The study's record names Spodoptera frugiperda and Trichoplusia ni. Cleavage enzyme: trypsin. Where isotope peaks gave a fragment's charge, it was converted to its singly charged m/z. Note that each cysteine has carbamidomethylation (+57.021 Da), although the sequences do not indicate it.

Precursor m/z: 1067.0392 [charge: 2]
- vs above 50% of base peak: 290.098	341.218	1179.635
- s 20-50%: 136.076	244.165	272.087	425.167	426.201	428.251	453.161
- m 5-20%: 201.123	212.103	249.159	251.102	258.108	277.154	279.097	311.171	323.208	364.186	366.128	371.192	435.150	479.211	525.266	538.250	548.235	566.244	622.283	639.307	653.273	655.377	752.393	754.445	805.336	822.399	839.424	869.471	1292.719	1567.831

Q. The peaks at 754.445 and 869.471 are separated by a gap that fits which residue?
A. The gap comes to 115.026. The residue that fits is aspartate (D), residue mass 115.027.

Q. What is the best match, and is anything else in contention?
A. SSDYISSTLPNVDVNISPPK
Confidence: confident, 99%
Not ruled out: none in contention

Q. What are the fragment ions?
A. y2 = 244.17; y3 = 341.22; y4 = 428.25; y6 = 655.38; y7 = 754.45; y8 = 869.47; y11 = 1179.64; y12 = 1292.72; y15 = 1567.83; b3 = 290.10; b4 = 453.16; b5 = 566.24; b6 = 653.27; y3-18 = 323.21; b3-18 = 272.09; b4-18 = 435.15; b5-18 = 548.24; a4 = 425.17; a5 = 538.25; int(IS) = 201.12; int(PN) = 212.10; int(YI-28) = 249.16; int(DY-28) = 251.10; int(YI) = 277.15; int(DY) = 279.10; int(PNV) = 311.17; int(YIS) = 364.19; int(SDY) = 366.13; int(PNVD) = 426.20; int(SDYI) = 479.21; int(PNVDV) = 525.27; int(PNVDVN) = 639.31; immonium Y = 136.08

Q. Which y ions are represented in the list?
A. y2, y3, y4, y6, y7, y8, y11, y12 and y15.

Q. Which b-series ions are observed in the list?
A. b3, b4, b5 and b6.

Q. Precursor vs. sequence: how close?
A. The error is +0.1 ppm, given a calculated m/z of 1067.0391.